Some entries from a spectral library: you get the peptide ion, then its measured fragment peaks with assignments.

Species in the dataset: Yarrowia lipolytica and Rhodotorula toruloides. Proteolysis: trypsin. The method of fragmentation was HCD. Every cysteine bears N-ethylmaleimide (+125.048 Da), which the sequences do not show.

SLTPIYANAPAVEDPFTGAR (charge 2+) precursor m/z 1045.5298
128.837;0.03
173.127;0.03 <a2>
183.148;0.09 <internal PI-CO>
201.122;0.05 <b2>
211.143;0.07 <internal PI>
302.170;0.05 <b3>
355.196;0.04
374.206;0.07 <internal PIY>
420.188;0.03 <internal YANA>
445.243;0.06 <internal PIYA>
512.307;0.04 <b5>
542.260;0.03
559.286;0.05 <internal PIYAN>
613.297;0.06
630.324;0.13 <internal PIYANA>
648.345;0.41 <y6>
657.359;0.04 <b6-H2O>
675.369;0.03 <b6>
728.396;0.05 <b7-H2O>
731.370;0.04
746.406;0.04 <b7>
763.371;0.06 <y7>
860.450;0.03 <b8>
886.438;0.04 <y17-NH3^2>
892.413;0.10 <y8>
894.947;0.31 <y17^2>
913.474;0.06 <b9-H2O>
914.459;0.04 <b9-NH3>
931.485;0.13 <b9>
945.471;0.06 <y18^2>
991.482;0.05 <y9>
1036.522;0.04 <parent-H2O^2>
1062.519;0.04 <y10>
1141.555;0.03 <y11-H2O>
1159.570;1.00 <y11>
1230.608;0.23 <y12>
1344.650;0.31 <y13>
1415.687;0.27 <y14>
1578.748;0.19 <y15>
1788.881;0.06 <y17>
Est. probability: 0.99

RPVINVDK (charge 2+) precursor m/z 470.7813
110.070;0.10
120.080;0.30
129.101;0.29 <y1-H2O>
130.085;0.25 <y1-NH3>
145.096;0.04
147.112;0.47 <y1>
157.107;0.07
175.119;0.05
178.312;0.09
178.331;0.05
201.123;0.04
215.139;0.04
226.117;0.10
244.129;0.07 <y2-H2O>
244.165;0.14
255.164;0.04
262.139;0.37 <y2>
290.682;0.07 <b5^2>
353.228;0.10 <b3>
355.215;0.05
357.121;0.05
357.173;0.04
361.209;0.04 <y3>
441.259;0.16
448.226;0.04
454.216;0.07
454.719;0.07
461.775;0.20 <parent-H2O^2>
462.268;0.19 <parent-NH3^2>
466.315;0.14 <b4>
580.356;0.43 <b5>
588.337;0.04 <y5>
651.430;0.35 <a6>
679.424;0.32 <b6>
777.432;0.04 <b7-NH3>
784.456;0.14 <y7>
794.452;1.00 <b7>
811.469;0.05
812.461;0.12
881.509;0.09
Est. probability: 0.99

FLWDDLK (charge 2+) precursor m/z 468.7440
120.080;0.52 <immonium F>
129.101;0.04 <y1-H2O>
143.117;0.05
147.111;0.04 <y1>
155.080;0.12
155.117;0.09
159.090;0.08 <immonium W>
169.096;0.02
171.111;0.07
178.318;0.04
183.112;0.09
187.106;0.28
209.127;0.08
215.080;0.03
215.101;0.47
233.163;0.63 <a2>
254.149;0.37
260.195;0.16 <y2>
261.158;0.13 <b2>
268.164;0.02
281.112;0.03
286.138;0.04
286.174;0.02
298.138;0.25
314.170;0.07
351.165;0.05
352.185;0.04
369.175;0.57
375.221;0.06 <y3>
395.211;0.03 <y6^2>
397.207;0.12
400.114;0.04
417.139;0.13 <internal WDD>
423.223;0.04
440.251;0.04
490.249;0.11 <y4>
502.228;0.03
530.222;0.05 <internal LWDD>
676.329;1.00 <y5>
789.413;0.20 <y6>
Est. probability: 0.99